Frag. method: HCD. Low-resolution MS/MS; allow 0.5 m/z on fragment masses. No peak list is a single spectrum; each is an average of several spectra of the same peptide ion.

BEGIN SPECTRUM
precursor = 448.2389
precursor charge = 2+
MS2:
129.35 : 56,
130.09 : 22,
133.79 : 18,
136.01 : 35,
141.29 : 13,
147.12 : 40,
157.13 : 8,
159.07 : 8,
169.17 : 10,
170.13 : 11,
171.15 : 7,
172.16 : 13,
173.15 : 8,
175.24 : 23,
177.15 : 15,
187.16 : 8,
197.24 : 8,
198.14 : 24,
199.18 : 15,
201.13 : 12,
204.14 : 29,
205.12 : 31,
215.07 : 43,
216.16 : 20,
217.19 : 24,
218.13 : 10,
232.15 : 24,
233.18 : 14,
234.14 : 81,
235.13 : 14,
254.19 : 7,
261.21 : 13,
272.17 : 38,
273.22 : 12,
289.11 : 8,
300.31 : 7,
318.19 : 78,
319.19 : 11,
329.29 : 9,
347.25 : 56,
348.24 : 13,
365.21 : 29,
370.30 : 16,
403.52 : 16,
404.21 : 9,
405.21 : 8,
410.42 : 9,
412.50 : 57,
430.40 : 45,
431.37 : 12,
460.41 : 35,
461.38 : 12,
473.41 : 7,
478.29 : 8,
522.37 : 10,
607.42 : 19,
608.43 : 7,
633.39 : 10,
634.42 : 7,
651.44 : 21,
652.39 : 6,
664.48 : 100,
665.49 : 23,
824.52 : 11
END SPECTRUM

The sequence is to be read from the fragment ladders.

At charge 2+, a precursor m/z of 448.2389 gives a neutral mass of 894.463 Da.

We read the y series from the C-terminus, starting from water plus a proton (19.018):
y1 147.12: +128.10 = K/Q
y2 234.14: +87.02 = S
y3 347.25: +113.11 = L/I
y4 460.41: +113.16 = L/I
y5 607.42: +147.01 = F
y6 664.48: +57.06 = G
y? 824.52: +160.04 = tentatively C + G, order unknown
What is left from the last y ion to MH+: 70.95 = A

b ions in order from the N-terminus, measured from a proton (1.007):
b2 232.15: +231.14 = tentatively C + K/Q, order unknown
b3 289.11: +56.96 = G

These singly charged ions give only part of the sequence: A(160.04 Da)GFLLS(K/Q). Mass does not tell L from I, so L stands for either.

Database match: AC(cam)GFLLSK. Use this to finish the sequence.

C(cam) accounts for the 160.04 gap (calc. 160.031).
Its calculated mass is 894.463 Da, and the precursor gives 894.463.

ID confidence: high, 99%
Ion assignments: 130.09 is y1-NH3; 147.12 is y1; 204.14 is a2; 217.19 is y2-NH3; 232.15 is b2; 234.14 is y2; 261.21 is a3; 289.11 is b3; 329.29 is y3-H2O; 347.25 is y3; 460.41 is y4; 461.38 is y4 13C; 607.42 is y5; 608.43 is y5 13C; 664.48 is y6; 665.49 is y6 13C; 824.52 is y7